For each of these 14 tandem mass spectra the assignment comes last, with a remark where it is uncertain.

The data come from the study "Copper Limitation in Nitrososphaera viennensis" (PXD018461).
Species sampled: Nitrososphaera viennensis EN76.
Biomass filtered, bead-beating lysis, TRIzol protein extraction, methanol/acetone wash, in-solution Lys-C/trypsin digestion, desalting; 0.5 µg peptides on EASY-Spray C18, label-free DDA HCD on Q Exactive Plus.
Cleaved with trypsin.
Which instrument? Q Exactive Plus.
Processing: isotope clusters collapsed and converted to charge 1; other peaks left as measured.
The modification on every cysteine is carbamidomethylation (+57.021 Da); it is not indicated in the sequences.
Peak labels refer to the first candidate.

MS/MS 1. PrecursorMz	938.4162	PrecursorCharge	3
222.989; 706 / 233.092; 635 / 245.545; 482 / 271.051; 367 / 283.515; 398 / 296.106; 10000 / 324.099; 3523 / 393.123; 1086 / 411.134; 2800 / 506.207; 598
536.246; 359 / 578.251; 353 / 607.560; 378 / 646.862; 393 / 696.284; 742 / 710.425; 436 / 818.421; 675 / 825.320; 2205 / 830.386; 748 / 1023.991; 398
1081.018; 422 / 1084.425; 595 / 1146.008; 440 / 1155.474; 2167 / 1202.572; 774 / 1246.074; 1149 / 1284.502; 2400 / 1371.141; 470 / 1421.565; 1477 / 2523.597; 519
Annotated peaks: 536.246 [y5], 696.284 [y6], 1084.425 [y9], 1155.474 [y10], 1284.502 [y11], 1421.565 [y12], 324.099 [b2], 411.134 [b3], 825.320 [b7], 393.123 [b3-18], 506.207 [b4-18], 296.106 [a2]
Sequence: CYSLEDGKVVLQHEACVECGTCAK
Chance of being right: 0.90
Also possible: n/a
Monoisotopic mass: 2812.2289 Da
Measured neutral mass: 2812.227 Da

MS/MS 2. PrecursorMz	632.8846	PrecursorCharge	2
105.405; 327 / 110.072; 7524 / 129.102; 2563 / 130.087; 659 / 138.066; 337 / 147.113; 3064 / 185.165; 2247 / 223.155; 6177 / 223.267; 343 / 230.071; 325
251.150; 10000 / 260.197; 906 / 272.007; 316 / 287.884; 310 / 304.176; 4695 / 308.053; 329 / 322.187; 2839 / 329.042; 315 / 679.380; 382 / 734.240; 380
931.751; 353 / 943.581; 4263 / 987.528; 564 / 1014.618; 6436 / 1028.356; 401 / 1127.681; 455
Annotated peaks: 147.113 [y1], 260.197 [y2], 943.581 [y9], 1014.618 [y10], 251.150 [b2], 322.187 [b3], 129.102 [y1-18], 130.087 [y1-17], 304.176 [b3-18], 223.155 [a2], 110.072 [imm H]
Sequence: HLAPLTTSALLK
Chance of being right: 0.90
Also possible: n/a
Monoisotopic mass: 1263.7551 Da
Measured neutral mass: 1263.755 Da

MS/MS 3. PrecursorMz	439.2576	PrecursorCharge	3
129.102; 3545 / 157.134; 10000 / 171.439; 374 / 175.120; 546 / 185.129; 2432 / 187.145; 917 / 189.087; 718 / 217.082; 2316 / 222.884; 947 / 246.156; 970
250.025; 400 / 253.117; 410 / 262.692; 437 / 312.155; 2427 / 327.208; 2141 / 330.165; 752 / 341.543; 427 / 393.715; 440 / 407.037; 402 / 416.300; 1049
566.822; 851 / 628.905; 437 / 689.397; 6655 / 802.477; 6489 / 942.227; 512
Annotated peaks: 175.120 [y1], 416.300 [y3], 689.397 [y6], 802.477 [y7], 185.129 [b2], 157.134 [a2], 189.087 [int. DT-28], 217.082 [int. DT], 312.155 [int. LDT-18], 330.165 [int. LDT]
Sequence: ALDTILGTDKIR
Chance of being right: 0.90
Also possible: n/a
Monoisotopic mass: 1314.7507 Da
Measured neutral mass: 1314.751 Da

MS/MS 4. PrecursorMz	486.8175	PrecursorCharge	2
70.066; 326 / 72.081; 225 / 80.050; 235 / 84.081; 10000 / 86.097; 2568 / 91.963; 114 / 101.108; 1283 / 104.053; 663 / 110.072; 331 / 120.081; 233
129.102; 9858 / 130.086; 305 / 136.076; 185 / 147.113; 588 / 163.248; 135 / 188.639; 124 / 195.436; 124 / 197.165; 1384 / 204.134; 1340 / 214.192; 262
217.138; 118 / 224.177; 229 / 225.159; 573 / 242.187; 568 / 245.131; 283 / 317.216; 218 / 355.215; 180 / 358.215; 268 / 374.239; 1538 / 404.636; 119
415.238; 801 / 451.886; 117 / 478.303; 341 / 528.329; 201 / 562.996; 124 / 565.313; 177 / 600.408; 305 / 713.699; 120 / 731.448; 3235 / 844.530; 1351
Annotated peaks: 147.113 [y1], 204.134 [y2], 317.216 [y3], 374.239 [y4], 600.408 [y6], 731.448 [y7], 844.530 [y8], 242.187 [b2], 129.102 [y1-18], 130.086 [y1-17], 224.177 [b2-18], 225.159 [b2-17], 355.215 [b3-18], 101.108 [a1], 214.192 [a2], 478.303 [precursor-17^2], 358.215 [int. IML], 415.238 [int. MLLG], 84.081 [imm K-17], 86.097 [imm L/I], 104.053 [imm M]
Sequence: KIMLLGLGK
Chance of being right: 0.99
Also possible: n/a
Monoisotopic mass: 971.6202 Da
Measured neutral mass: 971.620 Da

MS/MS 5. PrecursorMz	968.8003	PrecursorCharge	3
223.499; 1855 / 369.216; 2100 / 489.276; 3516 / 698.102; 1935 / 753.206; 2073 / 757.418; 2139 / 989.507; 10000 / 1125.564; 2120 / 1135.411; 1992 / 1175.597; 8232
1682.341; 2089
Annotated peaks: 489.276 [y4], 989.507 [y9], 1175.597 [y11], 369.216 [b4-18]
Sequence: SVISMHDLGIEAHDSHSVNAISDNLSR
Chance of being right: 0.60
Also possible: n/a
Measured neutral mass: 2903.379 Da

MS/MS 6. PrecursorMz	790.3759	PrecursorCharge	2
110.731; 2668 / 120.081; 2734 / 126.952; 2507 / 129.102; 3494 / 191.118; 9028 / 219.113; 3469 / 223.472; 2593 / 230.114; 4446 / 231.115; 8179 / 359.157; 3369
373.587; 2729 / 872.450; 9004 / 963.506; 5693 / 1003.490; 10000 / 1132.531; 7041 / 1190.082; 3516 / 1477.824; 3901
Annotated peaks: 872.450 [y8], 1003.490 [y9], 1132.531 [y10], 219.113 [b2], 129.102 [y1-18], 191.118 [a2], 230.114 [int. TQ], 359.157 [int. TQE], 120.081 [imm F]
Sequence: AFTQEMSSVVESHK
Chance of being right: 0.90
Also possible: n/a
Monoisotopic mass: 1578.7348 Da
Measured neutral mass: 1578.737 Da

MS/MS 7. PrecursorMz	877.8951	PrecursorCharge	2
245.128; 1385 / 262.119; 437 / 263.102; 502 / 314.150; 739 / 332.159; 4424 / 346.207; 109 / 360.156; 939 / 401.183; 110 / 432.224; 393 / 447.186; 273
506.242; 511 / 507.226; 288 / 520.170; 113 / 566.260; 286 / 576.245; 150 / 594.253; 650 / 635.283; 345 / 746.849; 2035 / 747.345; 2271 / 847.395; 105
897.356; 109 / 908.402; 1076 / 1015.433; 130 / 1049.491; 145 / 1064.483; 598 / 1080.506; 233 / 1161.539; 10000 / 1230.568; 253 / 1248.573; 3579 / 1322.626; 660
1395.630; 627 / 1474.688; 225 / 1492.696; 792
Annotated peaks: 346.207 [y3], 506.242 [y4], 635.283 [y5], 908.402 [y7], 1064.483 [y9], 1161.539 [y10], 1248.573 [y11], 1395.630 [y12], 1492.696 [y13], 746.849 [y13^2], 263.102 [b2], 360.156 [b3], 507.226 [b4], 594.253 [b5], 847.395 [b8], 1230.568 [y11-18], 1474.688 [y13-18], 576.245 [b5-18], 332.159 [a3], 566.260 [a5], 245.128 [int. FP], 747.345 [y13^2 iso1]
Sequence: DFPFSPGVCLECAQK
Chance of being right: 0.99
Also possible: n/a
Monoisotopic mass: 1753.7804 Da
Measured neutral mass: 1753.776 Da

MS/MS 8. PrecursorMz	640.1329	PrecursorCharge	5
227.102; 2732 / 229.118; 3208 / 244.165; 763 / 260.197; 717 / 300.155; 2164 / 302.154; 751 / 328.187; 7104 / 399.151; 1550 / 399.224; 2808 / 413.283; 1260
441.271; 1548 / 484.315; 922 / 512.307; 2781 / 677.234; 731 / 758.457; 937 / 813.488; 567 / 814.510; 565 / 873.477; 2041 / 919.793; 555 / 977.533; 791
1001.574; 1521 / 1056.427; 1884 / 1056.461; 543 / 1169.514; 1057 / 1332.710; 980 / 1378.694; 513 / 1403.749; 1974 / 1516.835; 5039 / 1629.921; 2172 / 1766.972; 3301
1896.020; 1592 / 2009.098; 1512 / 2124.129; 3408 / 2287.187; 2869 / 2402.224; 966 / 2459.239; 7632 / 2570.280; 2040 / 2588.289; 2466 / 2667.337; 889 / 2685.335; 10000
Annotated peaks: 260.197 [y2], 758.457 [y7], 873.477 [y8], 1001.574 [y9], 1332.710 [y12], 1403.749 [y13], 1516.835 [y14], 1629.921 [y15], 1766.972 [y16], 1896.020 [y17], 2009.098 [y18], 2124.129 [y19], 2287.187 [y20], 2402.224 [y21], 2459.239 [y22], 2588.289 [y23], 2685.335 [y24], 1378.694 [y25^2], 328.187 [b3], 441.271 [b4], 512.307 [b5], 2570.280 [y23-18], 2667.337 [y24-18], 484.315 [a5], 227.102 [int. PE], 229.118 [int. DI], 300.155 [int. DIA], 399.151 [int. PEGD], 399.224 [int. VDIA]
Sequence: LVDIAPEGDYDIEHIIATTEKDGNKAQLK
Chance of being right: 0.98
Also possible: n/a
Monoisotopic mass: 3195.6299 Da
Measured neutral mass: 3195.628 Da

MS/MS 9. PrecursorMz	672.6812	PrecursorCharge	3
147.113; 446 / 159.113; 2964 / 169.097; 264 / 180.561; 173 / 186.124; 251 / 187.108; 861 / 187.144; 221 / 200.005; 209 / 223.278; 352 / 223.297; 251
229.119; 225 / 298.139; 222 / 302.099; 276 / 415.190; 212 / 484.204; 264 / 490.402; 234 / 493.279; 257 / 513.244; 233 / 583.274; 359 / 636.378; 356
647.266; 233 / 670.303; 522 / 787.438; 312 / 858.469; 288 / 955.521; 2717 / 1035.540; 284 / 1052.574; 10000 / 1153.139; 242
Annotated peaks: 147.113 [y1], 787.438 [y7], 858.469 [y8], 955.521 [y9], 1052.574 [y10], 187.108 [b2], 1035.540 [y10-17], 169.097 [b2-18], 298.139 [b3-18], 583.274 [b6-18], 670.303 [b7-18], 159.113 [a2], 229.119 [int. VE], 302.099 [int. EGD], 493.279 [int. PPANI]
Sequence: SVEGDLSLYPPANIVNAEK
Chance of being right: 0.90
Also possible: n/a
Monoisotopic mass: 2015.0211 Da
Measured neutral mass: 2015.022 Da

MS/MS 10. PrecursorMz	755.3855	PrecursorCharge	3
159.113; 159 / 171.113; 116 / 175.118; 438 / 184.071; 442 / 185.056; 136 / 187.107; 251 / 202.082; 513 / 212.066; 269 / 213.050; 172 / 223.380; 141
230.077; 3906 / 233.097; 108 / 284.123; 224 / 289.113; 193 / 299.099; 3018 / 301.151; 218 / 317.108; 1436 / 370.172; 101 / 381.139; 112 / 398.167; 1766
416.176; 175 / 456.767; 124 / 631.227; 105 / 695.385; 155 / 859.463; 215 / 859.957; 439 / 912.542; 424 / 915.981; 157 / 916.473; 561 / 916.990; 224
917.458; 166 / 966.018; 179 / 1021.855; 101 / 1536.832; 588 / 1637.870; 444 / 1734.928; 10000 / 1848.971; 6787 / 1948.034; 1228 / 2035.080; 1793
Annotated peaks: 175.118 [y1], 912.542 [y9], 456.767 [y9^2], 695.385 [y13^2], 1536.832 [y14], 1637.870 [y15], 1734.928 [y16], 1848.971 [y17], 1948.034 [y18], 2035.080 [y19], 230.077 [b2], 317.108 [b3], 416.176 [b4], 859.463 [y16-17^2], 915.981 [y17-18^2], 916.473 [y17-17^2], 966.018 [y18-17^2], 212.066 [b2-18], 213.050 [b2-17], 299.099 [b3-18], 398.167 [b4-18], 202.082 [a2], 289.113 [a3], 159.113 [int. SV-28], 171.113 [int. VA], 187.107 [int. SV], 301.151 [int. SVN], 859.957 [y16-17^2 iso1]
Sequence: NDSVNPTFSFKDRPAGVAVSR
Chance of being right: 0.90
Also possible: n/a
Monoisotopic mass: 2263.1345 Da
Measured neutral mass: 2263.135 Da

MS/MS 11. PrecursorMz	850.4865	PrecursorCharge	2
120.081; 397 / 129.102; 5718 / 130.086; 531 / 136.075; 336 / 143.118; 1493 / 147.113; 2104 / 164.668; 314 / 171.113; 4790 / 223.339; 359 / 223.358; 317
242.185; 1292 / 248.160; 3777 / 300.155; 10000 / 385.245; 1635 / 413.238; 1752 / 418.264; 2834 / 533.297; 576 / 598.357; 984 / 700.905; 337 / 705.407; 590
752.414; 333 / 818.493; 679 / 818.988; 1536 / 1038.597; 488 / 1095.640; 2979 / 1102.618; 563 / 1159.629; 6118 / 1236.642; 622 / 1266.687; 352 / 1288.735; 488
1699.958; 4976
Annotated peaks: 147.113 [y1], 248.160 [y2], 418.264 [y4], 533.297 [y5], 1102.618 [y10], 1159.629 [y11], 700.905 [y13^2], 171.113 [b2], 300.155 [b3], 413.238 [b4], 598.357 [b6], 129.102 [y1-18], 130.086 [y1-17], 1095.640 [y11-64], 143.118 [a2], 385.245 [a4], 1699.958 [precursor], 242.185 [int. IK]
Sequence: VAEIKGPLM(+15.99)VIDGITK
Chance of being right: 0.99
Also possible: n/a
Monoisotopic mass: 1698.9590 Da
Measured neutral mass: 1698.958 Da

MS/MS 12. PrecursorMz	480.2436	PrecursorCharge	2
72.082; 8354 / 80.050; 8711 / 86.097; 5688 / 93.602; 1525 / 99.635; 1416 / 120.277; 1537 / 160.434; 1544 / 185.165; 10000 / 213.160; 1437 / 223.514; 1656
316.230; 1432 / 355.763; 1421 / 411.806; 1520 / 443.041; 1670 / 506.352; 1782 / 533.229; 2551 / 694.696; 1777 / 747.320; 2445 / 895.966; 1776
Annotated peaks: 533.229 [y5], 747.320 [y7], 213.160 [b2], 185.165 [a2], 72.082 [imm V], 86.097 [imm L/I]
Sequence: VIDVGADDR
Chance of being right: 0.90
Also possible: n/a
Monoisotopic mass: 958.4720 Da
Measured neutral mass: 958.473 Da

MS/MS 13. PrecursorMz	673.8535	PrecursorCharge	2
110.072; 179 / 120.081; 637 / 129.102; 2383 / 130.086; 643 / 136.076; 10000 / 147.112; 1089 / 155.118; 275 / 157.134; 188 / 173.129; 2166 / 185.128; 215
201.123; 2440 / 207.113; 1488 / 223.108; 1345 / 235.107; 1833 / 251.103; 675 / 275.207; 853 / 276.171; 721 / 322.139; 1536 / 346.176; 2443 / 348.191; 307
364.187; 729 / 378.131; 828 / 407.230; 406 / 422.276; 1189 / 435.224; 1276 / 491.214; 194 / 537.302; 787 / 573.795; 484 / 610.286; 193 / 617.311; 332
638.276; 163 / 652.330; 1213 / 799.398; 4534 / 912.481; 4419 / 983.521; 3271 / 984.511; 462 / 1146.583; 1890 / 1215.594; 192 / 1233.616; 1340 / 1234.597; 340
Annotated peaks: 147.112 [y1], 275.207 [y2], 422.276 [y3], 537.302 [y4], 652.330 [y5], 799.398 [y6], 912.481 [y7], 983.521 [y8], 1146.583 [y9], 573.795 [y9^2], 1233.616 [y10], 617.311 [y10^2], 201.123 [b2], 364.187 [b3], 435.224 [b4], 129.102 [y1-18], 130.086 [y1-17], 1215.594 [y10-18], 346.176 [b3-18], 173.129 [a2], 407.230 [a4], 157.134 [int. AL-28], 185.128 [int. AL], 207.113 [int. YA-28], 223.108 [int. SY-28], 235.107 [int. YA], 251.103 [int. SY], 276.171 [int. FK], 322.139 [int. SYA], 348.191 [int. YAL], 378.131 [int. FDD], 491.214 [int. LFDD], 120.081 [imm F], 136.076 [imm Y]
Sequence: LSYALFDDFKK
Chance of being right: 0.99
Also possible: n/a
Monoisotopic mass: 1345.6918 Da
Measured neutral mass: 1345.692 Da

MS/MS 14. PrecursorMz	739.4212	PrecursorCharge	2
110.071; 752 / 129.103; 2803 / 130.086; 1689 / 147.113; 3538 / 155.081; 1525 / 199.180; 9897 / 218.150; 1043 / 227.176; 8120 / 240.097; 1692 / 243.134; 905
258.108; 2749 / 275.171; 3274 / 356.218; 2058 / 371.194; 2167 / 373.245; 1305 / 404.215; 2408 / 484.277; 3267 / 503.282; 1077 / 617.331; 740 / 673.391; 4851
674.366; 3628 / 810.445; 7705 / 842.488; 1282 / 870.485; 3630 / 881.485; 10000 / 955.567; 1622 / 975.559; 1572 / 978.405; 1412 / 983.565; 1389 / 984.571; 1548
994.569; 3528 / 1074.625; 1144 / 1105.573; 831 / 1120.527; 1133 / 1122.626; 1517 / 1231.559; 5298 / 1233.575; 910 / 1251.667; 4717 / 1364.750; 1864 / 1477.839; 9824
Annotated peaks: 147.113 [y1], 218.150 [y2], 275.171 [y3], 404.215 [y4], 503.282 [y5], 673.391 [y7], 810.445 [y8], 881.485 [y9], 994.569 [y10], 1122.626 [y11], 1251.667 [y12], 1364.750 [y13], 227.176 [b2], 356.218 [b3], 484.277 [b4], 975.559 [b9], 1074.625 [b10], 129.103 [y1-18], 130.086 [y1-17], 617.331 [y12-18^2], 674.366 [y13-17^2], 199.180 [a2], 1477.839 [precursor], 240.097 [int. EQ-18], 243.134 [int. LE], 258.108 [int. EQ], 371.194 [int. LEQ], 110.071 [imm H]
Sequence: LLEQIAHGLVEGAK
Chance of being right: 0.99
Also possible: n/a
Monoisotopic mass: 1476.8300 Da
Measured neutral mass: 1476.828 Da